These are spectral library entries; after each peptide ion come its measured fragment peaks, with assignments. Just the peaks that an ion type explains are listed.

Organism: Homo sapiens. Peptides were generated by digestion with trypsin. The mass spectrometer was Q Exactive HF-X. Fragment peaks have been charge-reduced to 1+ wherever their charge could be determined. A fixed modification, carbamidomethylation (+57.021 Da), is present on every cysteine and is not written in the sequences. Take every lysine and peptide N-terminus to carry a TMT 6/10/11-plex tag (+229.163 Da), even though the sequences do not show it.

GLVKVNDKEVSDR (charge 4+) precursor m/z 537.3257
102.055 2 Imm-E
112.087 3 Imm-R-NH3
158.093 4 y1-NH3
175.120 34 y1
230.171 23 tag ion
273.120 2 y2-NH3
287.193 3 b1
372.282 2 a2
377.180 2 y3
400.277 5 b2
476.248 5 y4
499.346 3 b3
539.292 1 y7(2+)
856.605 8 b4
955.673 3 b5
962.550 15 y6
1069.717 3 b6
1184.745 16 b7
1191.621 2 y8
1290.691 2 y9
1542.004 3 b8
1643.051 8 a9
1647.952 2 y10
1671.047 13 b9
1742.124 3 a10
1747.017 2 y11
1770.115 4 b10
1857.148 2 b11
1972.172 20 b12
2146.288 100 precursor
P(correct): 0.99